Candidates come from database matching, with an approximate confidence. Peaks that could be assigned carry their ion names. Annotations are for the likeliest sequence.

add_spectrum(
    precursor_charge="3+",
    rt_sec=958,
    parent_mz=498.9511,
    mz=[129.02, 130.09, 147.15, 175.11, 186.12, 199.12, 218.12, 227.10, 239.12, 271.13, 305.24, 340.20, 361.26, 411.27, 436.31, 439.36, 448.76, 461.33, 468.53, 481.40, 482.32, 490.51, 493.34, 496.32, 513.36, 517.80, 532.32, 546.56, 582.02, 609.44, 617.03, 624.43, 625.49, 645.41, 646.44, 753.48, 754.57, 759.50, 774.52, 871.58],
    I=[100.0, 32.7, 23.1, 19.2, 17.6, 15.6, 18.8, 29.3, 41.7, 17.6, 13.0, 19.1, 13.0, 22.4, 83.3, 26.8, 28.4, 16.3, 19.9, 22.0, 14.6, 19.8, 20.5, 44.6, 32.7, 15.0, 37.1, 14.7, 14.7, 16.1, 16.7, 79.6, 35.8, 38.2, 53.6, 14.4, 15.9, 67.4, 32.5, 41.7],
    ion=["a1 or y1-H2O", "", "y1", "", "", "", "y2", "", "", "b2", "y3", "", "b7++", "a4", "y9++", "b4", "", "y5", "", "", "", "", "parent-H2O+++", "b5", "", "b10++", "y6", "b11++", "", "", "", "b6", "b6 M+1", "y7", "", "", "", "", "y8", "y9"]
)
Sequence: RNPAGKPELAGVSAK (confidence 99%)
Formula: C64H111N21O20 | Mass error: +0.0 ppm | Explained intensity: 58% | Bond coverage: 12 of 14 | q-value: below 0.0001 | From protein: Uncharacterized protein (TGME49_225690, S8G5U5) | Position in protein: 271-285 | Measured neutral mass: 1493.831 Da | Order not fixed by the main ion series: R1-N2, P3-A4

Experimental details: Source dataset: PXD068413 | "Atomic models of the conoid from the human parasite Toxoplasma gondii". Sample species: Toxoplasma gondii. Peptides were generated by digestion with trypsin. Tandem mass spectra were obtained on Orbitrap Eclipse. Fragment tolerance: 0.5 m/z.